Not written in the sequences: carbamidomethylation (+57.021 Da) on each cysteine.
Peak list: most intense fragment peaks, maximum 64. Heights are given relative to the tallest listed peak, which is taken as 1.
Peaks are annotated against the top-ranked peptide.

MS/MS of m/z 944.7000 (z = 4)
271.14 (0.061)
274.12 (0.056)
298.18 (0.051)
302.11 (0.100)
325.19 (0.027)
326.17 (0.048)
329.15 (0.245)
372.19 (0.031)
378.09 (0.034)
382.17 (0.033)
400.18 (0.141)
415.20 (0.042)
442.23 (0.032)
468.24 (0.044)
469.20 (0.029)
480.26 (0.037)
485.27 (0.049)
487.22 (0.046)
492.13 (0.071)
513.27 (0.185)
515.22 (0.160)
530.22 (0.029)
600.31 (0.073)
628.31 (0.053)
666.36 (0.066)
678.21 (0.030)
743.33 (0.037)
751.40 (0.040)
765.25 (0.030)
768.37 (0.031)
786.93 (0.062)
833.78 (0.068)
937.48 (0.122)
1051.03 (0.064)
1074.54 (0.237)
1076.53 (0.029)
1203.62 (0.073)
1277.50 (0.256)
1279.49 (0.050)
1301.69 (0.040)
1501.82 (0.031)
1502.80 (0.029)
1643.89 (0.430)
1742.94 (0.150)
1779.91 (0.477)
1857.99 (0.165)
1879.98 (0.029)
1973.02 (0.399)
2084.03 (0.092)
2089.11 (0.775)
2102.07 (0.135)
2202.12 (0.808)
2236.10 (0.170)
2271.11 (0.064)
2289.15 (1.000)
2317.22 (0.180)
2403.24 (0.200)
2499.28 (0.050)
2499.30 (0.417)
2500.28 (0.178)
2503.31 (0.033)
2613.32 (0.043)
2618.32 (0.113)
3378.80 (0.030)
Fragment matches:
y4: 480.26
y6: 666.36
y9: 937.48
y10: 1074.54
y12: 1301.69
y14: 1501.82
y14(2+): 751.40
y15(2+): 786.93
y16: 1643.89
y17: 1742.94
y18: 1857.99
y19: 1973.02
y20(2+): 1051.03
y21: 2202.12
y22: 2289.15
y24: 2499.28
y24(3+): 833.78
y25: 2613.32
b4: 271.14
b5: 400.18
b6: 513.27
b7: 600.31
b12: 1277.50
y20-NH3: 2084.03
y22-H2O: 2271.11
b5-H2O: 382.17
b8-H2O: 768.37
a5: 372.19
a6: 485.27
internal SW: 274.12
internal PLS: 298.18
internal NPL: 325.19
internal AGAE: 329.15
internal CGC: 378.09
internal CGCN: 492.13
Best hit: AAGAELSWCGCNPLSTQDDVAASLVKHDGVSVFASR
Match confidence: 0.99
Modified residues: only the fixed ones
Molecular formula: C160H251N47O55S2
Theoretical neutral mass: 3774.7730 Da
Backbone bonds with an ion: 20 of 35
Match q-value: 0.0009
Protein: Adenosylhomocysteinase (ahcY1, A0A060HIF9)
Position in protein: 73-108
Organism: Nitrososphaera viennensis
Neutral mass: 3774.771 Da

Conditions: The sample was prepared from Nitrososphaera viennensis EN76. The sample: strain: EN76; material: cells; treatment: copper limitation (TETA chelator); time: 13 days; extract: TRIzol protein extract. The protease here was trypsin. For these measurements the instrument was Q Exactive Plus. Processing: isotope clusters collapsed and converted to charge 1; other peaks left as measured.